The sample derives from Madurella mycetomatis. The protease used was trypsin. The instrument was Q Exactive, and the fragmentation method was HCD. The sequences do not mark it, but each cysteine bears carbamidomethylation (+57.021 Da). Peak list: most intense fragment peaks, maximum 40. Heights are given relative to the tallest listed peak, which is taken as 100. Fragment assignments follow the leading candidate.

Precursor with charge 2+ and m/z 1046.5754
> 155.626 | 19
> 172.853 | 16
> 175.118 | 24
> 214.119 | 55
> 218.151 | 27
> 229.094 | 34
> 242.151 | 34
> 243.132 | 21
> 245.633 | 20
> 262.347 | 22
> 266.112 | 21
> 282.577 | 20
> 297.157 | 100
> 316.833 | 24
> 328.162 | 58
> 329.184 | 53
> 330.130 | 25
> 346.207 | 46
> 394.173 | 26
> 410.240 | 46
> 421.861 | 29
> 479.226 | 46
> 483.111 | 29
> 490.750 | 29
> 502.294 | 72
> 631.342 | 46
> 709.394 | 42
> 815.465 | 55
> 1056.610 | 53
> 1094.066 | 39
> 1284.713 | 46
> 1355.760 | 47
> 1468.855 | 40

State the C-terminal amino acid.
Lysine, i.e. K.

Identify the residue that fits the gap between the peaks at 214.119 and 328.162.
The spacing comes out at 114.043. That corresponds to asparagine (N), residue mass 114.043.

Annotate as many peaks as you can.
mz,ion
218.151,y2
346.207,y3
502.294,y5
631.342,y6
815.465,y8
1056.610,y10
1284.713,y12
1355.760,y13
1468.855,y14
214.119,b2
328.162,b3
329.184,y3-NH3
479.226,b5-NH3
229.094,NN internal
242.151,QL internal
297.157,PAQ internal
410.240,PAQL internal

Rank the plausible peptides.
VNNPAQLAEVLQALEGVQAK
Probability: 99%

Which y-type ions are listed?
y2, y3, y5, y6, y8, y10, y12, y13 and y14.

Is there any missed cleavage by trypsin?
None present.

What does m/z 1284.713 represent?
Peak at m/z 1284.713, assigned y12: the last 12 residues (EVLQALEGVQAK), charge 1+.